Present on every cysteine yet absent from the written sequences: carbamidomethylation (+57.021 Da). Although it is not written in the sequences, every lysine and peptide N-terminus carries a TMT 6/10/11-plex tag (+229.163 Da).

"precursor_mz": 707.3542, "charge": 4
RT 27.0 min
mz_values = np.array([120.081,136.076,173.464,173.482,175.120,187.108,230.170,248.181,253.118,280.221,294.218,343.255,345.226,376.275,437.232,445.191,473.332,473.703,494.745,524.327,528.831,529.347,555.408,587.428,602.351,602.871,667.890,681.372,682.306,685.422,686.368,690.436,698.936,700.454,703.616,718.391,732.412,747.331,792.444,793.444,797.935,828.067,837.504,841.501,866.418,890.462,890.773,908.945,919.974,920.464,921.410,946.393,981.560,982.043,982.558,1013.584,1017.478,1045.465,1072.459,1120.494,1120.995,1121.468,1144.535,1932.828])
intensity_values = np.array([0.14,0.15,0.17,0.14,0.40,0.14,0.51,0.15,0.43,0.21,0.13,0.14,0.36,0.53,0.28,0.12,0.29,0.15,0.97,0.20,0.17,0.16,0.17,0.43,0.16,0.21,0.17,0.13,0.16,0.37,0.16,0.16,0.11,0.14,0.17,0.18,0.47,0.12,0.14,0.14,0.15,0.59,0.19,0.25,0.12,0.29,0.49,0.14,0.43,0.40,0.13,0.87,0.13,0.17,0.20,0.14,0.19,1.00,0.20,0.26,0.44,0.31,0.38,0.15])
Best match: KPPGFAFMEMEDDRDAADAVR
Certainty: confident
Molecular formula: C117[13C]8H194N30[15N]2O38S2 | Intensity explained: 36% | Cleavages seen: 9 of 20 | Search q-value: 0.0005 | Protein: Uncharacterized protein (CHLRE_09g408200v5, A8J4I2) | Protein's organism: Chlamydomonas reinhardtii
Labelled peaks:
120.08,immonium F
175.12,y1
230.17,whole tag
294.22,b1 2+
345.23,y3
437.23,y8 2+
494.75,y9 2+
528.83,b6 2+
587.43,b1
667.89,b8 2+
682.31,y12 2+
732.41,b9 2+
747.33,y20 3+
797.94,b10 2+
828.07,b18 3+
919.97,b12 2+
1120.49,y20 2+
1121.00,y20 2+ M+1

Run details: Organism: Chlamydomonas reinhardtii. enzyme=trypsin. The mass spectrometer used was Orbitrap Fusion, with HCD as the fragmentation method.